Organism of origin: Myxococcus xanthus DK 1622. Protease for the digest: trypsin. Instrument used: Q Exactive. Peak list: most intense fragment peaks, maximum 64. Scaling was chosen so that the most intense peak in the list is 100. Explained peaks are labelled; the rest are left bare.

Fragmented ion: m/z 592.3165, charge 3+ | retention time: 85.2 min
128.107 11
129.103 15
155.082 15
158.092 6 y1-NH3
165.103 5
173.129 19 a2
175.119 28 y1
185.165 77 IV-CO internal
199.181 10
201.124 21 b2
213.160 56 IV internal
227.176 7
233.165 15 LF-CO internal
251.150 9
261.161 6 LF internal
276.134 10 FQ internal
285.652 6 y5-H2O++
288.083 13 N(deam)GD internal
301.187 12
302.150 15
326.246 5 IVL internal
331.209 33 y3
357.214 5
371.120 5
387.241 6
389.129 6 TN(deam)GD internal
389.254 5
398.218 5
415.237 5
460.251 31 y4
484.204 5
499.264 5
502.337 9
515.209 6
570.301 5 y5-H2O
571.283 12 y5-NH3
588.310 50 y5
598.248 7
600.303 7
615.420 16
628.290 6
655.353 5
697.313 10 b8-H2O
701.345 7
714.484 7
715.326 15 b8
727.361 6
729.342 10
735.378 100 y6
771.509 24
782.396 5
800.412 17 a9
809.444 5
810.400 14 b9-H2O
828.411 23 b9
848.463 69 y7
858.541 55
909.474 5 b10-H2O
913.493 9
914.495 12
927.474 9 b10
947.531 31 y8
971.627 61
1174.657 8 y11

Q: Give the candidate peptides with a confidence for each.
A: VTN(deam)GDLGGIVLFQEGVR (prob. 0.90)

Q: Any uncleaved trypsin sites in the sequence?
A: Zero missed sites.

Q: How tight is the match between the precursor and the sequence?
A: We calculate m/z 592.3160, so the error is +0.9 ppm.

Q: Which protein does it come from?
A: Lipoprotein (MXAN_5297, Q1D1M5), residues 234 to 250.